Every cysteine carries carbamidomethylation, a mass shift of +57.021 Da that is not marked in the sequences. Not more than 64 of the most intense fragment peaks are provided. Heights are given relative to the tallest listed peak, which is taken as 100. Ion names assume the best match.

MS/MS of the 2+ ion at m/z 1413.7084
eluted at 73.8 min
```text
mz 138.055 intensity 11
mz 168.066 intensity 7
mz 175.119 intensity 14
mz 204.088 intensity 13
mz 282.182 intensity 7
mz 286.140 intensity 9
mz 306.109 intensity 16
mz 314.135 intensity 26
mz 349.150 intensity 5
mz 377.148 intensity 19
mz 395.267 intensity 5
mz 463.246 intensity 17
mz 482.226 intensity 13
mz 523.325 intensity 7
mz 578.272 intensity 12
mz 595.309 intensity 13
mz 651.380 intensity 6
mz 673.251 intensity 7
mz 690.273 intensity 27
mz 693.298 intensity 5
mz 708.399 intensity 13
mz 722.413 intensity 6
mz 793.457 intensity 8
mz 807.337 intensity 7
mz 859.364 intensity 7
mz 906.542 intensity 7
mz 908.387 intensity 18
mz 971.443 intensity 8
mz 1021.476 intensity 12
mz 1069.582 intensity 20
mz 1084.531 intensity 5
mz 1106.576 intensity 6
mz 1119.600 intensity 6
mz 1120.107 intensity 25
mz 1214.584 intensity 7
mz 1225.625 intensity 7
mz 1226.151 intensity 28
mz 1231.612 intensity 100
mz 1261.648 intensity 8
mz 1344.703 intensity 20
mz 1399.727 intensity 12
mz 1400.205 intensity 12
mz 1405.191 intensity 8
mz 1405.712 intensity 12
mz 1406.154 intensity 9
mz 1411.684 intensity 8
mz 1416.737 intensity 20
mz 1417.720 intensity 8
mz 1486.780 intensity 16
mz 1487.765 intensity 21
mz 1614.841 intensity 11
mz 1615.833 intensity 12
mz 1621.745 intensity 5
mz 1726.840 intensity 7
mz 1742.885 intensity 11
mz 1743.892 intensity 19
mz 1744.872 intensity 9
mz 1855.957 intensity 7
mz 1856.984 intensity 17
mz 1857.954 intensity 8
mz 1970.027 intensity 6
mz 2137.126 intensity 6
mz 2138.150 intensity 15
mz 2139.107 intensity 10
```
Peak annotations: y1 = 175.12; internal PAL = 282.18; b2 = 306.11; internal PDT = 314.14; a3 = 349.15; b3 = 377.15; internal PALL = 395.27; y3 = 463.25; internal PDTPA = 482.23; internal PALLQ = 523.33; y4 = 578.27; internal PDTPAL = 595.31; internal PALLQQ = 651.38; b6-NH3 = 673.25; b6 = 690.27; y5 = 693.30; y6 = 807.34; y7 = 908.39; b9 = 971.44; y8 = 1021.48; b10 = 1084.53; y20²⁺ = 1119.60; y10-NH3 = 1214.58; y22²⁺ = 1225.63; y10 = 1231.61; y11 = 1344.70; precursor-NH3²⁺ = 1405.19; b13 = 1411.68; y13 = 1486.78; y14 = 1614.84; y14 13C = 1615.83; y15 = 1742.89; y15 13C = 1743.89; y16 = 1855.96; y19 = 2137.13
Top candidate: (fo)-YNAPDTPALLQQAALPLLTNDDCKR
P(correct): 0.85
Elemental formula: C122H196N34O41S | Share of listed intensity explained: 59% | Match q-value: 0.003 | Protein match: chymotrypsin (ctrb.1, Q7SX97) | Position in protein: 164-188 | Species: Danio rerio | Measured neutral mass: 2825.402 Da | Residues whose order the peaks leave open: Y1-N2, P4-D5, P7-L9, P16-L17, C23-K24

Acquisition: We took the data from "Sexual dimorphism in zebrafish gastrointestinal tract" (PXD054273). The sample originates from Danio rerio. Sample conditions: material: gastrointestinal tract. Digestion enzyme: trypsin. MS instrument: Q Exactive HF | fragmentation: HCD.